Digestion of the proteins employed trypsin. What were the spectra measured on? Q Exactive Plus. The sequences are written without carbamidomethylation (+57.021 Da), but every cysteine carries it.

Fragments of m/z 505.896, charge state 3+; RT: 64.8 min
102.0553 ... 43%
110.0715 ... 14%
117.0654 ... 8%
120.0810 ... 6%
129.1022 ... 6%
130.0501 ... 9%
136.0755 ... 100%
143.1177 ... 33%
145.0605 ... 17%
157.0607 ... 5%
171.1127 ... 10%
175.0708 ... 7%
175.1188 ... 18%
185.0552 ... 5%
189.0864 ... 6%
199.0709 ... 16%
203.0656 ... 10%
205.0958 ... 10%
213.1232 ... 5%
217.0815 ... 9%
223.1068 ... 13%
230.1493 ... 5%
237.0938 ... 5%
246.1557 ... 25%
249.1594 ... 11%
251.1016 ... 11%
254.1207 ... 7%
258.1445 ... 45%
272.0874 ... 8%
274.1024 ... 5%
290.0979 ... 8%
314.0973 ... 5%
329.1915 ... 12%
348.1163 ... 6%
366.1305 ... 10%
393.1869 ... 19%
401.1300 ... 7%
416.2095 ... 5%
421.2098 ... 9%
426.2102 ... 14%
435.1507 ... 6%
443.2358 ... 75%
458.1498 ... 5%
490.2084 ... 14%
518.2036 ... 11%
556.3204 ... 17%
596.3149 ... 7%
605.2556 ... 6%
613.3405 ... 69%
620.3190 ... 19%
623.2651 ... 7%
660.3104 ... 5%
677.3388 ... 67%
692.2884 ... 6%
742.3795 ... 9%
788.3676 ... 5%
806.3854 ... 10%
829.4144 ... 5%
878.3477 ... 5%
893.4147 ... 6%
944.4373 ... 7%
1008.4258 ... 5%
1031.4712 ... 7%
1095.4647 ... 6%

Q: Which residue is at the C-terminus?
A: Arginine, R.

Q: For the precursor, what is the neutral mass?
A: That works out to 1514.666 Da: (m/z − 1.00728) × 3.

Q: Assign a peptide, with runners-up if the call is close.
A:
#1 SGLYSDSEGLNM[Oxidation]AR	very strong

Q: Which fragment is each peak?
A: 102.0553 Imm-E | 117.0654 a2 | 136.0755 Imm-Y | 143.1177 int. GL-CO | 145.0605 b2 | 171.1127 int. GL | 175.0708 int. SD-CO | 175.1188 y1 | 185.0552 int. SD-H2O | 189.0864 int. SE-CO | 199.0709 int. SE-H2O | 203.0656 int. SD | 217.0815 int. SE | 223.1068 int. YS-CO | 230.1493 a3 | 246.1557 y2 | 251.1016 int. YS | 254.1207 y4++ | 258.1445 b3 | 272.0874 int. SDS-H2O | 274.1024 int. SEG | 290.0979 int. SDS | 329.1915 y3-CH4SO | 348.1163 int. YSD-H2O | 366.1305 int. YSD | 393.1869 y3 | 421.2098 b4 | 443.2358 y4-CH4SO | 490.2084 y4-NH3 | 556.3204 y5-CH4SO | 605.2556 b6-H2O | 613.3405 y6-CH4SO | 620.3190 y5 | 623.2651 b6 | 660.3104 y6-NH3 | 677.3388 y6 | 692.2884 b7-H2O | 742.3795 y7-CH4SO | 788.3676 y7-H2O | 806.3854 y7 | 829.4144 y8-CH4SO | 878.3477 b9-H2O | 893.4147 y8 | 944.4373 y9-CH4SO | 1031.4712 y10-CH4SO | 1095.4647 y10

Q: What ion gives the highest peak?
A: At m/z 136.0755 the ion is Imm-Y, which denotes the immonium ion of tyrosine.

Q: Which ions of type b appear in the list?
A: b2, b3, b4 and b6.